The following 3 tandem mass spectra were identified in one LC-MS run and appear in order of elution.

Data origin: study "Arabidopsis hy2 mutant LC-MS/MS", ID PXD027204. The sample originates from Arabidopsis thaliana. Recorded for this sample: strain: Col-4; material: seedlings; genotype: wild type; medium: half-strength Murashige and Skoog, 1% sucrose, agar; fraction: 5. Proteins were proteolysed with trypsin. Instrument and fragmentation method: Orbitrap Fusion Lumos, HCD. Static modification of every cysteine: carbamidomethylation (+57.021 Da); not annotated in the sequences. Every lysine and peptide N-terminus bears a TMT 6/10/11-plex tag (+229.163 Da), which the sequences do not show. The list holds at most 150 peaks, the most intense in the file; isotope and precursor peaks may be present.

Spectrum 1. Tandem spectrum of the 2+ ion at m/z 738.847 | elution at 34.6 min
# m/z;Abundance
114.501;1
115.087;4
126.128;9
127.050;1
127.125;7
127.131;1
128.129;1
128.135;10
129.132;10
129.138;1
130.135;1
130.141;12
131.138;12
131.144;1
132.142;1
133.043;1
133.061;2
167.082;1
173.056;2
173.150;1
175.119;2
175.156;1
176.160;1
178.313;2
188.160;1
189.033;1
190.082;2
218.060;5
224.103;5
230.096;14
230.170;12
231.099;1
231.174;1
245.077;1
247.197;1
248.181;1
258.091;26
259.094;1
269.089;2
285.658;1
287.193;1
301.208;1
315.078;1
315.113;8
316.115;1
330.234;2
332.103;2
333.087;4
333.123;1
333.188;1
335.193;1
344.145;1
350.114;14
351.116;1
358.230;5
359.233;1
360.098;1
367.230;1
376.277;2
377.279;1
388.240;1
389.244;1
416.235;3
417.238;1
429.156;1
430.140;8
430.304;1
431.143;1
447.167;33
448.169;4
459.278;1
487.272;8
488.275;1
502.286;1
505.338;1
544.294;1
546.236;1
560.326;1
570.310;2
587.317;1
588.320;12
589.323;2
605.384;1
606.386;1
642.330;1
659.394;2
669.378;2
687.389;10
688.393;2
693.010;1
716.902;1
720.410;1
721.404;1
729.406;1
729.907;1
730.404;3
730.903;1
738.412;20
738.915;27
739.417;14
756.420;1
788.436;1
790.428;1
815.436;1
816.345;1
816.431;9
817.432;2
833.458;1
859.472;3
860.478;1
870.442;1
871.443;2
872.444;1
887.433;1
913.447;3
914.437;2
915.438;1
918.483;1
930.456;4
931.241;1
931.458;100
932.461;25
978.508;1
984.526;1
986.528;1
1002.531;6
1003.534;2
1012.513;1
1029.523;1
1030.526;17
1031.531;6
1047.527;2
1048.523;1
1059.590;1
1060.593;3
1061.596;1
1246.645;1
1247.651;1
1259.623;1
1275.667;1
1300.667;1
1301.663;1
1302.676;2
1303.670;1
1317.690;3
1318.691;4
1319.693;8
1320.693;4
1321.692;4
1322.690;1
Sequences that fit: {"QETVEDVPCGN": "99%"}
Fragment assignments:
| m/z | ion |
|---|---|
| 133.061 | y1 |
| 190.082 | y2 |
| 350.114 | y3 |
| 447.167 | y4 |
| 546.236 | y5 |
| 358.230 | b1 |
| 487.272 | b2 |
| 588.320 | b3 |
| 687.389 | b4 |
| 816.431 | b5 |
| 931.458 | b6 |
| 1030.526 | b7 |
| 173.056 | y2-NH3 |
| 332.103 | y3-H2O |
| 333.087 | y3-NH3 |
| 429.156 | y4-H2O |
| 430.140 | y4-NH3 |
| 570.310 | b3-H2O |
| 669.378 | b4-H2O |
| 913.447 | b6-H2O |
| 914.437 | b6-NH3 |
| 1012.513 | b7-H2O |
| 330.234 | a1 |
| 459.278 | a2 |
| 560.326 | a3 |
| 659.394 | a4 |
| 788.436 | a5 |
| 1002.531 | a7 |
| 218.060 | int CG |
| 230.096 | int PC-CO |
| 231.099 | int ET |
| 245.077 | int ED |
| 258.091 | int PC |
| 315.113 | int PCG |
| 344.145 | int VED |
| 133.043 | C(cam) immonium |
| 230.170 | cleaved tag |
| 126.128 | tag reporter |
| 127.125 | tag reporter |
| 127.131 | tag reporter |
| 128.129 | tag reporter |
| 128.135 | tag reporter |
| 129.132 | tag reporter |
| 129.138 | tag reporter |
| 130.135 | tag reporter |
| 130.141 | tag reporter |
| 131.138 | tag reporter |
| 131.144 | tag reporter |
| 132.142 | tag reporter iso1 |
| 231.174 | cleaved tag iso1 |
| 259.094 | int PC iso1 |
| 316.115 | int PCG iso1 |
| 351.116 | y3 iso1 |
| 359.233 | b1 iso1 |
| 431.143 | y4-NH3 iso1 |
| 448.169 | y4 iso1 |
| 488.275 | b2 iso1 |
| 589.323 | b3 iso1 |
| 688.393 | b4 iso1 |
| 817.432 | b5 iso1 |
| 915.438 | b6-NH3 iso1 |
| 932.461 | b6 iso1 |
| 1003.534 | a7 iso1 |
| 1031.531 | b7 iso1 |

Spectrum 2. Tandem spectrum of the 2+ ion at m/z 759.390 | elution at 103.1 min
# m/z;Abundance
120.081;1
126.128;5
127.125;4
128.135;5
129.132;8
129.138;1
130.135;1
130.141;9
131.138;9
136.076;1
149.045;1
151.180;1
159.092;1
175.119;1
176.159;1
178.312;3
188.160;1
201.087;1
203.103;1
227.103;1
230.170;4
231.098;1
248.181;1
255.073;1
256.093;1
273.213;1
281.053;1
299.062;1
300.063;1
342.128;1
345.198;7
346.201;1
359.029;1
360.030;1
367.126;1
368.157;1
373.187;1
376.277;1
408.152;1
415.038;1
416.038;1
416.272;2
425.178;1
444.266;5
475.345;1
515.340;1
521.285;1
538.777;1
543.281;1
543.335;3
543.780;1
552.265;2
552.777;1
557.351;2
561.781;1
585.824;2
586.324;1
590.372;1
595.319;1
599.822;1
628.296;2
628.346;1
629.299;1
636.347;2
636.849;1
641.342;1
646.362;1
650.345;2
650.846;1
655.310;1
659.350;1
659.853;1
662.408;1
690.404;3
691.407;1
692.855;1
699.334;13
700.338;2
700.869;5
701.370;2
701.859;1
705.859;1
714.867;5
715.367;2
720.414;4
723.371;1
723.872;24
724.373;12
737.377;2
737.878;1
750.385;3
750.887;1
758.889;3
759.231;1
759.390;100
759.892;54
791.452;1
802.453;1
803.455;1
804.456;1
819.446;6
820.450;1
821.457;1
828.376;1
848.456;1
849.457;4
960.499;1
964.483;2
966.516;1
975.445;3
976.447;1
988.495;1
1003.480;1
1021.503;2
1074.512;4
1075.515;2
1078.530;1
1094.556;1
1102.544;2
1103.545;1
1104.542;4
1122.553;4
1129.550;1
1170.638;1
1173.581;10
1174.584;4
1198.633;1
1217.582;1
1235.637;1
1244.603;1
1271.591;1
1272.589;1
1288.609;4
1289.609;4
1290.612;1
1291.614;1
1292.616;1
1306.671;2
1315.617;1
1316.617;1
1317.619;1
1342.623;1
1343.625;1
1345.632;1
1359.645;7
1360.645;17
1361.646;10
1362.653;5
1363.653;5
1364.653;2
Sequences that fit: {"DVVFEFPITEA + a sodium ion in place of a proton (+21.982 Da) (site open)": "90%"}
Fragment assignments:
| m/z | ion |
|---|---|
| 342.128 | y3 |
| 552.265 | y5 |
| 699.334 | y6 |
| 828.376 | y7 |
| 975.445 | y8 |
| 1074.512 | y9 |
| 1173.581 | y10 |
| 345.198 | b1 |
| 444.266 | b2 |
| 543.335 | b3 |
| 690.404 | b4 |
| 819.446 | b5 |
| 966.516 | b6 |
| 416.272 | a2 |
| 515.340 | a3 |
| 662.408 | a4 |
| 791.452 | a5 |
| 750.385 | p-H2O 2+ |
| 759.390 | p 2+ |
| 120.081 | F immonium |
| 230.170 | cleaved tag |
| 126.128 | tag reporter |
| 127.125 | tag reporter |
| 128.135 | tag reporter |
| 129.132 | tag reporter |
| 129.138 | tag reporter |
| 130.135 | tag reporter |
| 130.141 | tag reporter |
| 131.138 | tag reporter |
| 346.201 | b1 iso1 |
| 691.407 | b4 iso1 |
| 700.338 | y6 iso1 |
| 750.887 | p-H2O 2+ iso1 |
| 759.892 | p 2+ iso1 |
| 820.450 | b5 iso1 |
| 821.457 | b5 iso2 |
| 976.447 | y8 iso1 |
| 1075.515 | y9 iso1 |
| 1174.584 | y10 iso1 |

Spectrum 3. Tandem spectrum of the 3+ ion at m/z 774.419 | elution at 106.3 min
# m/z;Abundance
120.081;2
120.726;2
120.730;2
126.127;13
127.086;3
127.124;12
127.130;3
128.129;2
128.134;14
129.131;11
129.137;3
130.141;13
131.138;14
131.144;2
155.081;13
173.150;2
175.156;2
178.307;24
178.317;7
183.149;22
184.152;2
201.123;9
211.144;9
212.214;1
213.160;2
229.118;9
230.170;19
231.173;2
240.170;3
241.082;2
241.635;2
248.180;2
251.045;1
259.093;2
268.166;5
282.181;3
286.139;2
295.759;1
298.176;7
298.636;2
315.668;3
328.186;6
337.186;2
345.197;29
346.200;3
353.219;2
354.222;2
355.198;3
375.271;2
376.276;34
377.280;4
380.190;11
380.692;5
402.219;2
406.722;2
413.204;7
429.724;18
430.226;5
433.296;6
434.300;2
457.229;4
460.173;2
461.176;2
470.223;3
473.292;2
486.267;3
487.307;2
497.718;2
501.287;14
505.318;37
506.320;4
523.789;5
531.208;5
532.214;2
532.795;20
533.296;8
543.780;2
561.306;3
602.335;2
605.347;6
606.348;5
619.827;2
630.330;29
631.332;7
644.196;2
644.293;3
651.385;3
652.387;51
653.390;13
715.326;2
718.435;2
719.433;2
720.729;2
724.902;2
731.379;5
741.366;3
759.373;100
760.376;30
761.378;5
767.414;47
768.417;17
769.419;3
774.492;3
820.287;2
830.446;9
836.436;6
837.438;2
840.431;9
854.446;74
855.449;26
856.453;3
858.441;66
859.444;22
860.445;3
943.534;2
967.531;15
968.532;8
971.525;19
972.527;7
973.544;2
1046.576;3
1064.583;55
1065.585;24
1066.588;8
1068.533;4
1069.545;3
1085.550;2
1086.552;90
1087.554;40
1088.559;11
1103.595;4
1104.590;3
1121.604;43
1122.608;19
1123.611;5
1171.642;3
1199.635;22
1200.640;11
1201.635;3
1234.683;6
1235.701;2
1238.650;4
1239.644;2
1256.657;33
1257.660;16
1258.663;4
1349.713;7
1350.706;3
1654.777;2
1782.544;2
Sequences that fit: {"N[Deamidated]GVEEVLDLGPLSDFEK isolated at M+1": "90%"}
Fragment assignments:
| m/z | ion |
|---|---|
| 376.276 | y1 |
| 505.318 | y2 |
| 652.387 | y3 |
| 767.414 | y4 |
| 854.446 | y5 |
| 967.531 | y6 |
| 1064.583 | y7 |
| 532.795 | y7 2+ |
| 1121.604 | y8 |
| 561.306 | y8 2+ |
| 1234.683 | y9 |
| 1349.713 | y10 |
| 345.197 | b1 |
| 402.219 | b2 |
| 501.287 | b3 |
| 630.330 | b4 |
| 759.373 | b5 |
| 858.441 | b6 |
| 971.525 | b7 |
| 1086.552 | b8 |
| 1199.635 | b9 |
| 1256.657 | b10 |
| 487.307 | y2-H2O |
| 836.436 | y5-H2O |
| 1046.576 | y7-H2O |
| 523.789 | y7-H2O 2+ |
| 1103.595 | y8-H2O |
| 741.366 | b5-H2O |
| 840.431 | b6-H2O |
| 1068.533 | b8-H2O |
| 1238.650 | b10-H2O |
| 473.292 | a3 |
| 602.335 | a4 |
| 731.379 | a5 |
| 830.446 | a6 |
| 943.534 | a7 |
| 1171.642 | a9 |
| 127.086 | int GP-CO |
| 155.081 | int GP |
| 183.149 | int PL-CO |
| 201.123 | int LS |
| 211.144 | int PL |
| 213.160 | int VL |
| 229.118 | int VE |
| 241.082 | int EE-H2O |
| 259.093 | int EE |
| 268.166 | int LGP |
| 286.139 | int GVE |
| 298.176 | int PLS |
| 328.186 | int VLD |
| 355.198 | int GPLS |
| 413.204 | int PLSD |
| 457.229 | int VEEV |
| 120.081 | F immonium |
| 230.170 | cleaved tag |
| 126.127 | tag reporter |
| 127.124 | tag reporter |
| 127.130 | tag reporter |
| 128.129 | tag reporter |
| 128.134 | tag reporter |
| 129.131 | tag reporter |
| 129.137 | tag reporter |
| 130.141 | tag reporter |
| 131.138 | tag reporter |
| 131.144 | tag reporter |
| 184.152 | int PL-CO iso1 |
| 231.173 | cleaved tag iso1 |
| 346.200 | b1 iso1 |
| 377.280 | y1 iso1 |
| 506.320 | y2 iso1 |
| 533.296 | y7 2+ iso1 |
| 631.332 | b4 iso1 |
| 653.390 | y3 iso1 |
| 760.376 | b5 iso1 |
| 761.378 | b5 iso2 |
| 768.417 | y4 iso1 |
| 769.419 | y4 iso2 |
| 837.438 | y5-H2O iso1 |
| 855.449 | y5 iso1 |
| 856.453 | y5 iso2 |
| 859.444 | b6 iso1 |
| 860.445 | b6 iso2 |
| 968.532 | y6 iso1 |
| 972.527 | b7 iso1 |
| 1065.585 | y7 iso1 |
| 1066.588 | y7 iso2 |
| 1069.545 | b8-H2O iso1 |
| 1087.554 | b8 iso1 |
| 1088.559 | b8 iso2 |
| 1104.590 | y8-H2O iso1 |
| 1122.608 | y8 iso1 |
| 1123.611 | y8 iso2 |
| 1200.640 | b9 iso1 |
| 1201.635 | b9 iso2 |
| 1239.644 | b10-H2O iso1 |
| 1257.660 | b10 iso1 |
| 1258.663 | b10 iso2 |
| 1350.706 | y10 iso1 |